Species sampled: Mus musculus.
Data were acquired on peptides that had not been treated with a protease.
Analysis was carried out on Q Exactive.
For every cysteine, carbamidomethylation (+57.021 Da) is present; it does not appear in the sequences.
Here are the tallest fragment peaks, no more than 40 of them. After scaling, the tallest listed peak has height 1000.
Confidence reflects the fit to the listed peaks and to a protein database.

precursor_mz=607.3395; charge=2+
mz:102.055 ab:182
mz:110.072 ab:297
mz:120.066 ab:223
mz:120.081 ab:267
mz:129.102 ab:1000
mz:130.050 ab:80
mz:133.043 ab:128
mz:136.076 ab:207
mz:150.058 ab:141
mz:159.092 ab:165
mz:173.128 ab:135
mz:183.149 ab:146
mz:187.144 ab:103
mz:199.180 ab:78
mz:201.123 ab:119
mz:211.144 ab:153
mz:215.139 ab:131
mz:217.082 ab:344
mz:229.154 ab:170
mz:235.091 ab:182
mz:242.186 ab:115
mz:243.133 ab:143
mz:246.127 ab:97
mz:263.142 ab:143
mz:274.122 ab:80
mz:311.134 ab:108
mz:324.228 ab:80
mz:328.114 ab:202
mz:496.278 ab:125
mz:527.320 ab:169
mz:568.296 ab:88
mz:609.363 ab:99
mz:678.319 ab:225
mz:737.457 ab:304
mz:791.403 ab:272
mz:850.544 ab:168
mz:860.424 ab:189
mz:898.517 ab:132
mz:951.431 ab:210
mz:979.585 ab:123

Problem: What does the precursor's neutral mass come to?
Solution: It is 1212.664 Da, since (m/z − 1.00728) × 2 gives that value.

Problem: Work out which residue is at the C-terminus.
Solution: T, threonine.

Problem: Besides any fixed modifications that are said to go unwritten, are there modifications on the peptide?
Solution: No.

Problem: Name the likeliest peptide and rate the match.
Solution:
* IKLGDPLLEDT 99%

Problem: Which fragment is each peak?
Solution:
- 217.082: y2-H2O
- 737.457: b7
- 120.066: y1
- 235.091: y2
- 102.055: y1-H2O
- 527.320: b5
- 850.544: b8
- 979.585: b9
- 242.186: b2
- 568.296: int(PLLED)
- 324.228: int(PLL)